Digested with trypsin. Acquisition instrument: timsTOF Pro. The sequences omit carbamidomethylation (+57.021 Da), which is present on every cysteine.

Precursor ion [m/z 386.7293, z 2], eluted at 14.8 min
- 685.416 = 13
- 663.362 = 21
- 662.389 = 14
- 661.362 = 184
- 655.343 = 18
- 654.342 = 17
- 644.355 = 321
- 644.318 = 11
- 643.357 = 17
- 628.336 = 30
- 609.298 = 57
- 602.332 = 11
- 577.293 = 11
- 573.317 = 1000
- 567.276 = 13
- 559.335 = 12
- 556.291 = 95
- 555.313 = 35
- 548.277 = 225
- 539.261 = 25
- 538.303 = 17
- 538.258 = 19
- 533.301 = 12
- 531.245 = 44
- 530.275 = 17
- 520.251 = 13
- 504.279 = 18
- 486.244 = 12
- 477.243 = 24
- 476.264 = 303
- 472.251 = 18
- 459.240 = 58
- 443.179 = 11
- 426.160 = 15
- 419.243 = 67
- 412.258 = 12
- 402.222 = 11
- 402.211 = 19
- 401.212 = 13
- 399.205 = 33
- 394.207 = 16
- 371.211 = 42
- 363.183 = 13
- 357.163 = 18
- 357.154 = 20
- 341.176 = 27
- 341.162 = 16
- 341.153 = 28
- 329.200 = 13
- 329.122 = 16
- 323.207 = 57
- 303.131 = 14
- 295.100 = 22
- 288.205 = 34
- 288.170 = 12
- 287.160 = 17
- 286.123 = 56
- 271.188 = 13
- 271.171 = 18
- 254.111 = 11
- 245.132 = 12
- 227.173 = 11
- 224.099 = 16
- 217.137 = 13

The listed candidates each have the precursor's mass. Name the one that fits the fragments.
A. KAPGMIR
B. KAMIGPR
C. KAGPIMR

Option: A; peptide: KAPGMIR.

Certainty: 0.99
Ion assignments: internal MI-CO at 217.137 | internal MI at 245.132 | internal PGM at 286.123 | y5++ at 287.160 | y2 at 288.205 | internal PGMI at 399.205 | y3 at 419.243 | y4-NH3 at 459.240 | y4 at 476.264 | y5-NH3 at 556.291 | y5 at 573.317 | y6 at 644.355